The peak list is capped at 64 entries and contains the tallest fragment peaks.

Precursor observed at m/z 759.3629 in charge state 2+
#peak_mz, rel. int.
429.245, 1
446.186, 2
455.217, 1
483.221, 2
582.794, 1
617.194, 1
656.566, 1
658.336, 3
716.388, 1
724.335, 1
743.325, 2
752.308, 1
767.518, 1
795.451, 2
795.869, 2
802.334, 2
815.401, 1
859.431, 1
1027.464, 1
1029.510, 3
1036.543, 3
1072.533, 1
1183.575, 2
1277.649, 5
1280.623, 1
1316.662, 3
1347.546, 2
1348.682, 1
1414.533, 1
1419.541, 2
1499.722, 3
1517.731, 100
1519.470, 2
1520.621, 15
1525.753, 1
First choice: SN[+0.9840]KDGGNQEVEIAR, tentative, 55%
Measured neutral mass: 1516.711 Da
Ion assignments: 446.186 is b4 | 658.336 is y12^2 | 716.388 is y6 | 802.334 is b8 | 1072.533 is y10

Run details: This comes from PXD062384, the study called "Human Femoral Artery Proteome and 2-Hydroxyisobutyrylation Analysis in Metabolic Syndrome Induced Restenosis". The sample analysed here came from Homo sapiens. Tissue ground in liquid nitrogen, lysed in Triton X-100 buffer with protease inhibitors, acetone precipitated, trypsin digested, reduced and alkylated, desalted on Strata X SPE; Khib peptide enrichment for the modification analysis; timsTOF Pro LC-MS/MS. Digestion enzyme: trypsin. Instrument used: timsTOF Pro. Where isotope peaks gave a fragment's charge, it was converted to its singly charged m/z.